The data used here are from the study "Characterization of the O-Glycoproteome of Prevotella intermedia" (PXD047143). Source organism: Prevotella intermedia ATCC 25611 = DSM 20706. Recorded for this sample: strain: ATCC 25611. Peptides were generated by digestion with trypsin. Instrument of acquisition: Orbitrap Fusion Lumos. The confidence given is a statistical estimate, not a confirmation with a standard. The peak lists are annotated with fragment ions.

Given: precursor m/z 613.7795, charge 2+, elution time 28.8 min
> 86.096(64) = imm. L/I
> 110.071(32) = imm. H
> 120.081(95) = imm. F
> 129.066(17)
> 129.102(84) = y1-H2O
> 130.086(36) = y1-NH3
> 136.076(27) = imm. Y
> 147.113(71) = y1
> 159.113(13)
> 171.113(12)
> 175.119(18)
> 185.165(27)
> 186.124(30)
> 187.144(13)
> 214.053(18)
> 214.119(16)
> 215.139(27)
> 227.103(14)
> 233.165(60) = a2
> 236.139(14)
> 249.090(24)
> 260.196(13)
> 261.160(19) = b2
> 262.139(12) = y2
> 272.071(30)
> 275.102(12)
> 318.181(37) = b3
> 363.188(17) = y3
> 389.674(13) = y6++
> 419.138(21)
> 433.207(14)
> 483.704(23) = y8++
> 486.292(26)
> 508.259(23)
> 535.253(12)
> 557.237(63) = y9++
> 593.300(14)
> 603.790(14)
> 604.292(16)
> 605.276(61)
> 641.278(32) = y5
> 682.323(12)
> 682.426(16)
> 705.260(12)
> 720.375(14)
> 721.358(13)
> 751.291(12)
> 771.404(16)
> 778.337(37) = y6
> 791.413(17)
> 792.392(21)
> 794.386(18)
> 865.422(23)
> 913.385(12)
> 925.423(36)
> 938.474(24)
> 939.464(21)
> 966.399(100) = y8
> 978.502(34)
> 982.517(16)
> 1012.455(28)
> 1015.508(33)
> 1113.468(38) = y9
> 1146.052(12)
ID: IFGMHYDTDK
Probability correct: 99%
Formula: C55H79N13O17S
Calculated monoisotopic mass: 1225.5438 Da
Precursor error: +0.6 ppm
Bond coverage: 8 of 9
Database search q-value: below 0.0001
Observed mass: 1225.544 Da